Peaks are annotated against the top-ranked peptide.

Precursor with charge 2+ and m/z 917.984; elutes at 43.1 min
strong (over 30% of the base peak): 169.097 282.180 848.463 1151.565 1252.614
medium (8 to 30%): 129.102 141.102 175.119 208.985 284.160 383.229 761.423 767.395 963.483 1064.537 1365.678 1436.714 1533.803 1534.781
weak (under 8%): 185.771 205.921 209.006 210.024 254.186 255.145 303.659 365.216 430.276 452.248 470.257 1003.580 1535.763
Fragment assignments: y1 +R at 175.119, y4 +AAL at 430.276, y7 +PAY at 761.423, y8 +S at 848.463, y9 +D at 963.483, y10 +T at 1064.537, y11 +S at 1151.565, y12 +T at 1252.614, y13 +I at 1365.678, y14 +A at 1436.714, y15 +P at 1533.803, y15^2 at 767.395, b5 at 470.257, b3-H2O at 284.160, b5-H2O at 452.248, int(PA-CO) at 141.102, int(PA) at 169.097, int(LPA) at 282.180, int(TLPA) at 383.229
Likeliest peptide: STLPAITSTDSPAYAALR
Match confidence: firm, 99%
Other candidates: none in contention
Modified residues: none; Elemental formula: C80H131N21O28; Theoretical neutral mass: 1833.9472 Da; Bonds covered: 11 of 17; Observed mass: 1833.953 Da; Order taken from the database: S1-L3, P12-Y14, A15-L17

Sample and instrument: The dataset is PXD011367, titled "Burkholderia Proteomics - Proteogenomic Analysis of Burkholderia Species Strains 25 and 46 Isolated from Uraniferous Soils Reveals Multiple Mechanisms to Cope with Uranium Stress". Sample source (organism): Burkholderia sp. H5.7(2011). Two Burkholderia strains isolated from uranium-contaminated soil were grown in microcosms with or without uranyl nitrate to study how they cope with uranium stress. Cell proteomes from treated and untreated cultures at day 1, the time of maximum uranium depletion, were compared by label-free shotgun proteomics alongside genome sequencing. Experimental condition: strain: SRS-46; genome: SAMN08567954; material: cells; treatment: untreated (no uranium); dose: 0 µM uranium; time: 1 day; medium: 4 M medium with 0.04% yeast extract. Digestion of the proteins employed trypsin. Acquisition instrument: Q Exactive.